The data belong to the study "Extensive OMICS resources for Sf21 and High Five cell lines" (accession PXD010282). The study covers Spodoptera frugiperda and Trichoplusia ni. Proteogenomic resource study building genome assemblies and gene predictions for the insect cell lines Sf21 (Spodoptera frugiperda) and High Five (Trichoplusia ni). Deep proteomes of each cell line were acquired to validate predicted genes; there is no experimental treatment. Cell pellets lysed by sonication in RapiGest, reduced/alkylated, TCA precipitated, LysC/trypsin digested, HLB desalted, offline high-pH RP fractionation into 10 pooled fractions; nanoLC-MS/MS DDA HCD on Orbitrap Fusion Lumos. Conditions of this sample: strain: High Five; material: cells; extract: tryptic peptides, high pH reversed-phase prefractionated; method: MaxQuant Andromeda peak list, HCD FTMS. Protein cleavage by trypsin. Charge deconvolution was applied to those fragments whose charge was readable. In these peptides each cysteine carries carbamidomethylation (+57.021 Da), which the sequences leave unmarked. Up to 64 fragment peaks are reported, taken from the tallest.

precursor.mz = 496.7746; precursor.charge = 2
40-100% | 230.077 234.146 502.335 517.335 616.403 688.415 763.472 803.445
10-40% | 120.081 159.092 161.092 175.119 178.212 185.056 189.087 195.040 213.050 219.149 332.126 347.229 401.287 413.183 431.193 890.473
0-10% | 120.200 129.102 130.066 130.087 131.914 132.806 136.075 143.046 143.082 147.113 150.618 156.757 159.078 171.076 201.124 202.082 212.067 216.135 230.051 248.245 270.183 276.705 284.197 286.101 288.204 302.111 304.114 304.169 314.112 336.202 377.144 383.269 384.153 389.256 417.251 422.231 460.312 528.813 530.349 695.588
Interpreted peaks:
147.113 → y(1) +K
234.146 → y(2) +S
347.229 → y(3) +I
460.312 → y(4) +L
517.335 → y(5) +G
616.403 → y(6) +V
763.472 → y(7) +F
230.077 → b(2) +DN
377.144 → b(3) +F
129.102 → y(1)-H2O
130.087 → y(1)-NH3
216.135 → y(2)-H2O
212.067 → b(2)-H2O
213.050 → b(2)-NH3
202.082 → a(2)
201.124 → int IS
270.183 → int VGL
284.197 → int GLI
383.269 → int VGLI
417.251 → int FVGL
120.081 → imm(F)
Call: DNFVGLISK
How sure: very high, 99%
Close rivals: none found
Molecular formula: C45H73N11O14
Calculated mass: 991.5338 Da
Mass error: +0.8 ppm
Share of listed intensity explained: 47%
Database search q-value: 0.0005
Neutral mass: 991.535 Da
Order not shown by the fragments: D1-N2